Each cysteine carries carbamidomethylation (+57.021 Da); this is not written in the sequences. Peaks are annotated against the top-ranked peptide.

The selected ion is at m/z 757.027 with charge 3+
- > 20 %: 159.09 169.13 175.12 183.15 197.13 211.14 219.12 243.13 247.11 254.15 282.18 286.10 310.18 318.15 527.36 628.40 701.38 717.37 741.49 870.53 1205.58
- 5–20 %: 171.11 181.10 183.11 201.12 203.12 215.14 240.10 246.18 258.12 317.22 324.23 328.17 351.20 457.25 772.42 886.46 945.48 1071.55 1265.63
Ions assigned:
m/z 310.18: y2 +YK
m/z 457.25: y3 +F
m/z 1071.55: y8
m/z 1265.63: y10 +GH
m/z 247.11: b2 +M[+15.9949]V
m/z 318.15: b3 +A
m/z 183.11: b2-64
m/z 254.15: b3-64
m/z 219.12: a2
m/z 159.09: immonium W
Best candidate: M[+15.9949]VAWADSGAVGHTWVDLFYK
Confidence: 90%
Elemental formula: C106H149N25O29S
Intensity explained: 34%
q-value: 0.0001
Source protein: Extracellular protein (VSAL_II0252, B6EQM9)
Residues: 81-100
Species: Aliivibrio salmonicida
Measured neutral mass: 2268.059 Da

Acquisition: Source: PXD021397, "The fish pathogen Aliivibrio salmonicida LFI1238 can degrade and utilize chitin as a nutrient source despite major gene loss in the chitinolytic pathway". Sample organism: Aliivibrio salmonicida LFI1238. Sample details: strain: LFI1238; medium: minimal medium with 1% beta-chitin as sole carbon source; time: mid-exponential phase. For digestion, trypsin was used. Mass spectrometer Q Exactive, fragmentation HCD.